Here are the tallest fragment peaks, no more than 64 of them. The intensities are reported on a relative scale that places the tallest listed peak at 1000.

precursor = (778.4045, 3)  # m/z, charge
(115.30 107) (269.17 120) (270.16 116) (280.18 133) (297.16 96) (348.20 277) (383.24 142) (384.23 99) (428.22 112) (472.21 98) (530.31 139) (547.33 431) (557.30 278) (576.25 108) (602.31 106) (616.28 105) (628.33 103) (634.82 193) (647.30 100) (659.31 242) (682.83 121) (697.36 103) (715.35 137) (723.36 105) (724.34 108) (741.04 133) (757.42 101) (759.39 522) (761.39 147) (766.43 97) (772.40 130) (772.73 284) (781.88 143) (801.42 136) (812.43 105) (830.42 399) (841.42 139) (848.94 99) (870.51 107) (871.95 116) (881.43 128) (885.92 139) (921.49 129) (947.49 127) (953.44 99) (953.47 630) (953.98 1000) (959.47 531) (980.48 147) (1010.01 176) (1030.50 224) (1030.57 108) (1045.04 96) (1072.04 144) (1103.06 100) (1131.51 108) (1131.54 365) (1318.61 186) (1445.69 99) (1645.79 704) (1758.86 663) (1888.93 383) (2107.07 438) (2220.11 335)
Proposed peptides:
1. INSLFLSIQDATAEALM(+15.99)SQHK - high, 99%
Elemental formula: C101H165N27O34S; Theoretical neutral mass: 2332.1733 Da; Error: +7.9 ppm; Intensity explained: 53%; Backbone bonds with an ion: 12 of 20; Order taken from the database: N2-S3, S7-I8, D10-A11, L16-K21
Peak annotations: IQDA internal (428.22); y12++ (659.31); b7-H2O+ (757.42); y6+ (759.39); p-H2O+++ (772.40); p-NH3+++ (772.73); y7+ (830.42); b8-H2O+ (870.51); y17++ (953.47); y17++ isotope (953.98); y8+ (959.47); y18++ (1010.01); y9+ (1030.50); y19-NH3++ (1045.04); y10+ (1131.54); y13+ (1445.69); y15+ (1645.79); y16+ (1758.86); y17-NH3+ (1888.93); y20+ (2220.11)

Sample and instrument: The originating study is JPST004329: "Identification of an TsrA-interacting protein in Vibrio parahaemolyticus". Sample details: organism: Vibrio parahaemolyticus; strain: RIMD2210633. Protease for the digest: trypsin.